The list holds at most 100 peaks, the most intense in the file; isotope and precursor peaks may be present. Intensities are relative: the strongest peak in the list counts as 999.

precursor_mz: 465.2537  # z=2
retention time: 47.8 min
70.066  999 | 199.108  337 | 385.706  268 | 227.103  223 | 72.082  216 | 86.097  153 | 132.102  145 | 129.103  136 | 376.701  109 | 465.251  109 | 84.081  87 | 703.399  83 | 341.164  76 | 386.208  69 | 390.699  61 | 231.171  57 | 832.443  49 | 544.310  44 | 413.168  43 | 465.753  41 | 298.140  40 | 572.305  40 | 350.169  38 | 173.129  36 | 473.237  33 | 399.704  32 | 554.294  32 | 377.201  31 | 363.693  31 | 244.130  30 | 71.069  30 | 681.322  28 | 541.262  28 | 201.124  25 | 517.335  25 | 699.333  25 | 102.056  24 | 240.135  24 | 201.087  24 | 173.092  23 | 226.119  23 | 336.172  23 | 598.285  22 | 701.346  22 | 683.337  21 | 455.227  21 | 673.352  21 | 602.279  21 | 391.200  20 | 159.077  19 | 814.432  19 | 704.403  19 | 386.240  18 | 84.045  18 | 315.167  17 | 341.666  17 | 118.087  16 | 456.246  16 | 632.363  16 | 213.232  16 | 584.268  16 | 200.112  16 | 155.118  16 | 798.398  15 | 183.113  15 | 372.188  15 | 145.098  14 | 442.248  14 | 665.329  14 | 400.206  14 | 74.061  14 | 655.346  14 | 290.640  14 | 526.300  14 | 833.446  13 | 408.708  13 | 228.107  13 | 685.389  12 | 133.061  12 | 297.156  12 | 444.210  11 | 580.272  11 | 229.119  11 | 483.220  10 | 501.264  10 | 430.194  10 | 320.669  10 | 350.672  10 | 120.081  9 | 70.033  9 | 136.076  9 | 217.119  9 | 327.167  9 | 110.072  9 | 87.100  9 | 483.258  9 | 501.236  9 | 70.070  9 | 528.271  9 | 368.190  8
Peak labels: 132.102 y1 | 231.171 y2 | 517.335 y5 | 632.363 y6 | 703.399 y7 | 832.443 y8 | 227.103 b2 | 298.140 b3 | 413.168 b4 | 541.262 b5 | 598.285 b6 | 699.333 b7 | 350.169 b7++ | 798.398 b8 | 399.704 b8++ | 685.389 y7-H2O | 814.432 y8-H2O | 580.272 b6-H2O | 290.640 b6-H2O++ | 681.322 b7-H2O | 341.164 b7-H2O++ | 390.699 b8-H2O++ | 199.108 a2 | 456.246 prec-H2O++ | 465.251 prec++ | 159.077 int GT | 173.092 int EA-CO | 173.129 int TV-CO | 183.113 int TV-H2O | 201.087 int EA | 201.124 int TV | 244.130 int DK | 315.167 int ADK | 372.188 int ADKG | 386.240 int KGTV | 444.210 int EADK | 70.066 P immonium | 72.082 V immonium | 74.061 T immonium | 84.045 E-H2O immonium | 84.081 K-NH3 immonium | 86.097 L/I immonium | 102.056 E immonium | 71.069 P immonium isotope | 87.100 L/I immonium isotope | 200.112 a2 isotope | 228.107 b2 isotope | 341.666 b7-H2O++ isotope | 350.672 b7++ isotope | 391.200 b8-H2O++ isotope | 400.206 b8++ isotope | 465.753 prec++ isotope | 704.403 y7 isotope | 833.446 y8 isotope
Matches:
  PEADKGTVL - almost certain
Mods: none | Calculated mass: 928.4866 Da | Precursor error: +6.8 ppm | Bonds covered: 8 of 8 | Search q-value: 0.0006 | From protein: Thioredoxin domain-containing protein 5 (TXNDC5, Q8NBS9) | Position in protein: 317-325 | Stretches of unproven order: none

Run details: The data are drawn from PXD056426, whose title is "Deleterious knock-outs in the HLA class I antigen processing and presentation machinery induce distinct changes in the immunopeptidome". Sample from Homo sapiens. The sample: strain: HAP1; material: cultured cells; extract: HLA class I immunopeptides (W6/32 immunoprecipitation). Keep in mind that nobody digested this sample with a protease before measuring it. Spectra were recorded on Q Exactive HF using HCD fragmentation.